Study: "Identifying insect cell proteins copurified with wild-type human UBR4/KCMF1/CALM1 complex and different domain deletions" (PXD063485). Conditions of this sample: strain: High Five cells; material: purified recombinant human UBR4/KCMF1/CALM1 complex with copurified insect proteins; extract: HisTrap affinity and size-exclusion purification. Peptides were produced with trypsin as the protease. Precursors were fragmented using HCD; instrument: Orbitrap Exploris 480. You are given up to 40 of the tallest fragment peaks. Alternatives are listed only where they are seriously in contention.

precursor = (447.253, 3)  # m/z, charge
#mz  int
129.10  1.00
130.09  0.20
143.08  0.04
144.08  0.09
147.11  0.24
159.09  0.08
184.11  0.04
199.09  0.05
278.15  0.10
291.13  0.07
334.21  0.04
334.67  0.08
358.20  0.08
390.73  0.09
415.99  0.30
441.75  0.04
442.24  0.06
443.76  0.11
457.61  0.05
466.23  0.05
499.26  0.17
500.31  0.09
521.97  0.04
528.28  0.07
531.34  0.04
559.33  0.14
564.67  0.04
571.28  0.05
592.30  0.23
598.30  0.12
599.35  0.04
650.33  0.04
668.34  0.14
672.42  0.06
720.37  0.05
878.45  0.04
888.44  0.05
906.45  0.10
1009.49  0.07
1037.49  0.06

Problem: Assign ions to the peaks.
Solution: 147.11 is y_1 +K; 442.24 is y_4 +GHT; 571.28 is y_5 +E; 668.34 is y_6 +P; 334.67 is y_6++; 143.08 is b_1 +[+43.0058]-V; 559.33 is b_4 +FRL; 672.42 is b_5 +L; 129.10 is y_1-H2O; 130.09 is y_1-NH3; 184.11 is y_3-H2O++; 650.33 is y_6-H2O; 531.34 is a_4

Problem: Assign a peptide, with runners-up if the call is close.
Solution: [+43.0058]-VFRLLPEGHTK, highly likely